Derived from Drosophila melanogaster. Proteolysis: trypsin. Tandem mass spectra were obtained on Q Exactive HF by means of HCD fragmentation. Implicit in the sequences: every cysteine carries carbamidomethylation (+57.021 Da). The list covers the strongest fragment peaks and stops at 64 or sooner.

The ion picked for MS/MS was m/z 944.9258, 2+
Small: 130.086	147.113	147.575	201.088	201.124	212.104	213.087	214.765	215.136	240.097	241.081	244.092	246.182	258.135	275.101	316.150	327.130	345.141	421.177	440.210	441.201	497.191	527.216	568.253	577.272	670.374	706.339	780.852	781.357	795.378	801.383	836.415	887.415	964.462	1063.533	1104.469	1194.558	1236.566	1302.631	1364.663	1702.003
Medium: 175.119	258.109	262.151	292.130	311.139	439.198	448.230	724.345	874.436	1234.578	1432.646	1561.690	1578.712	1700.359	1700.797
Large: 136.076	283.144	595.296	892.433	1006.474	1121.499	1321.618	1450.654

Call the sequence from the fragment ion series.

The precursor has m/z 944.9258 and charge 2+, which gives a neutral mass of 1887.837 Da.

Reading the y ions from the C-terminus, with water plus a proton (19.018) as the start:
y1 175.119: +156.101 = R
y2 262.151: +87.032 = S
y3 448.230: +186.079 = W
y4 595.296: +147.066 = F
y5 724.345: +129.049 = E
y6 795.378: +71.033 = A
y7 892.433: +97.055 = P
y8 1006.474: +114.041 = N
y9 1121.499: +115.025 = D
y10 1234.578: +113.079 = L/I
y11 1321.618: +87.040 = S
y12 1450.654: +129.036 = E
y13 1578.712: +128.058 = Q
Last y ion to whole peptide (MH+): 310.13 = a gap that could be F + Y

b ladder from the N-terminus, baseline proton = 1.007:
b2 311.139: +310.132 = a gap that could be F + Y
b3 439.198: +128.059 = Q

Result: (310.132 Da)QESLDNPAEFWSR, incomplete where a mass is shown. Mass does not tell L from I, so L stands for either.

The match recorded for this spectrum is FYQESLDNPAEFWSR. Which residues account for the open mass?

The gap of 310.132 is FY, calculated 310.132.
Whole peptide: calculated 1887.843 Da, measured 1887.837.

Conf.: 0.99
Explained peaks:
immonium Y 136.08
y1 175.12
internal AE 201.09
internal SL 201.12
internal NP 212.10
internal QE-H2O 240.10
internal QE 258.11
y2 262.15
a2 283.14
internal YQ 292.13
b2 311.14
internal SLD 316.15
internal DNP 327.13
internal QES 345.14
b3 439.20
internal LDNP 440.21
y3 448.23
y4 595.30
y5-H2O 706.34
y5 724.35
y13-H2O++ 780.85
y13-NH3++ 781.36
y6 795.38
y7 892.43
y8 1006.47
y9-NH3 1104.47
y9 1121.50
y10 1234.58
y11 1321.62
y12-H2O 1432.65
y12 1450.65
y13-NH3 1561.69
y13 1578.71